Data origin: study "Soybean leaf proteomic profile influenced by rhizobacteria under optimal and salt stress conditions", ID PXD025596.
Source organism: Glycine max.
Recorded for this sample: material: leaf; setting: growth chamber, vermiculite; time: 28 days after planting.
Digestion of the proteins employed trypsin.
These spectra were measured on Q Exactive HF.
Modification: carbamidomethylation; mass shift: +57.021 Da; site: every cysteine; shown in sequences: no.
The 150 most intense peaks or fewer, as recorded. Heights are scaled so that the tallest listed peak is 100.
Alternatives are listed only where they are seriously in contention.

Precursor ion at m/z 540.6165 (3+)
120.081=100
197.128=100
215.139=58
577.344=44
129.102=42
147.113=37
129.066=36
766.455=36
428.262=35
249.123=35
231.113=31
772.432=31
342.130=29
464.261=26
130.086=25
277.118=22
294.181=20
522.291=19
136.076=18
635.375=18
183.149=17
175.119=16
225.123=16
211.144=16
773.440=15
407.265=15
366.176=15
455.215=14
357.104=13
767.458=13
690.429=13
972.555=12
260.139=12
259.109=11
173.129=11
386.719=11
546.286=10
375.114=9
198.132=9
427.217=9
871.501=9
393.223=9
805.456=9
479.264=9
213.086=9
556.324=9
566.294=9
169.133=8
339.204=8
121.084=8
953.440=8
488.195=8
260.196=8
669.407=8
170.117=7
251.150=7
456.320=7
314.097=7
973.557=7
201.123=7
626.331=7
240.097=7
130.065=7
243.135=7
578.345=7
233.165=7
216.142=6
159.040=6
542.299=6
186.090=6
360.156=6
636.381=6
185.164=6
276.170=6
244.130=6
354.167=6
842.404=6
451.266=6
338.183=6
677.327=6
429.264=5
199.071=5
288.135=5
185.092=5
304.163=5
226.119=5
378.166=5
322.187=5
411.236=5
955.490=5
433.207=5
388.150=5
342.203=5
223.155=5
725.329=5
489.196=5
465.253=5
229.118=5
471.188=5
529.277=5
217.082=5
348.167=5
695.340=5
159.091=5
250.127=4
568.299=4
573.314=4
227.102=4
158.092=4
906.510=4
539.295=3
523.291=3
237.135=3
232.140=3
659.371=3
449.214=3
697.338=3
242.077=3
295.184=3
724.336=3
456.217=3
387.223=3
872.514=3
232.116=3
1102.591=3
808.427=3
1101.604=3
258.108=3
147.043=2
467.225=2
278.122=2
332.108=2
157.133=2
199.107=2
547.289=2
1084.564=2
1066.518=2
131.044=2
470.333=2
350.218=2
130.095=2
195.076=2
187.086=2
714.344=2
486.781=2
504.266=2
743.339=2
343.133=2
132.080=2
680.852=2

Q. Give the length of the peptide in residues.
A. Number of residues: 13.

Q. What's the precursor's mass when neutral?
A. Computed: 1618.828 Da. Method: (m/z − 1.00728) × 3.

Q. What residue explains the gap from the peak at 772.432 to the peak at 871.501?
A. The residue matching the gap of 99.069 is valine (V), residue mass 99.068.

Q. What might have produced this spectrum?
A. EIEFETVHIDLFK (prob. 0.99)

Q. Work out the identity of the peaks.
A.
* 147.11 = y(1)
* 294.18 = y(2)
* 407.27 = y(3)
* 522.29 = y(4)
* 635.38 = y(5)
* 772.43 = y(6)
* 386.72 = y(6)++
* 871.50 = y(7)
* 972.56 = y(8)
* 486.78 = y(8)++
* 243.14 = b(2)
* 129.10 = y(1)-H2O
* 130.09 = y(1)-NH3
* 276.17 = y(2)-H2O
* 1084.56 = y(9)-NH3
* 542.30 = y(9)-H2O++
* 225.12 = b(2)-H2O
* 354.17 = b(3)-H2O
* 215.14 = a(2)
* 338.18 = int TVH
* 342.20 = int IDL
* 350.22 = int VHI
* 360.16 = int FET-H2O
* 366.18 = int HID
* 378.17 = int FET
* 451.27 = int TVHI
* 467.23 = int ETVH
* 120.08 = immonium F
* 121.08 = immonium F M+1
* 216.14 = a(2) M+1
* 295.18 = y(2) M+1
* 387.22 = y(6)++ M+1
* 523.29 = y(4) M+1
* 636.38 = y(5) M+1
* 773.44 = y(6) M+1
* 973.56 = y(8) M+1

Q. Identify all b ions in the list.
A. b2.

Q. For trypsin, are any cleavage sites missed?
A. No, none.